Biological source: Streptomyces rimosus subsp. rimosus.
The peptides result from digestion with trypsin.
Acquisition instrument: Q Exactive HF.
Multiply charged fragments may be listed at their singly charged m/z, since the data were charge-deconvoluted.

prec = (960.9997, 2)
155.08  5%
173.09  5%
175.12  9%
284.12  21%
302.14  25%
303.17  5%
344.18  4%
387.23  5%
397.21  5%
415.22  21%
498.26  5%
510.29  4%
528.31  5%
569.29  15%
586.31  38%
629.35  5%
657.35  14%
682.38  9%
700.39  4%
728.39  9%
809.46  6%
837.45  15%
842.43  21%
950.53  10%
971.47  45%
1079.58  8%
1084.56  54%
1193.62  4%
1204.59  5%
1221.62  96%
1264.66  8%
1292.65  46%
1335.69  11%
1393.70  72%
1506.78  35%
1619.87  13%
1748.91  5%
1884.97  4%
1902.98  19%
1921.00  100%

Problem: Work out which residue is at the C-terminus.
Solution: The residue is arginine (R).

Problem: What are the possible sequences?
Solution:
#1 ATELLTAHLENAAPWGAR 0.99

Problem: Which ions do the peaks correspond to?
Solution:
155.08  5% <?>
173.09  5% <?>
175.12  9% <?>
284.12  21% <b3-H2O>
302.14  25% <b3>
303.17  5% <y3>
344.18  4% <int(TEL)>
387.23  5% <a4>
397.21  5% <b4-H2O>
415.22  21% <b4>
498.26  5% <?>
510.29  4% <b5-H2O>
528.31  5% <b5>
569.29  15% <y5-NH3>
586.31  38% <y5>
629.35  5% <b6>
657.35  14% <y6>
682.38  9% <b7-H2O>
700.39  4% <b7>
728.39  9% <y7>
809.46  6% <a8>
837.45  15% <b8>
842.43  21% <y8>
950.53  10% <b9>
971.47  45% <y9>
1079.58  8% <b10>
1084.56  54% <y10>
1193.62  4% <b11>
1204.59  5% <y11-NH3>
1221.62  96% <y11>
1264.66  8% <b12>
1292.65  46% <y12>
1335.69  11% <b13>
1393.70  72% <y13>
1506.78  35% <y14>
1619.87  13% <y15>
1748.91  5% <y16>
1884.97  4% <?>
1902.98  19% <?>
1921.00  100% <precursor>

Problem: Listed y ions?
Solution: y3, y5, y6, y7, y8, y9, y10, y11, y12, y13, y14, y15 and y16.

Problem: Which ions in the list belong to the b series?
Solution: b3, b4, b5, b6, b7, b8, b9, b10, b11, b12 and b13.

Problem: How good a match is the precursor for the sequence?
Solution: m/z calculated: 961.0000. Resulting error: -0.3 ppm.

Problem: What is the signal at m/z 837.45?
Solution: The ion b8 accounts for m/z 837.45: the first 8 residues (ATELLTAH), charge 1+.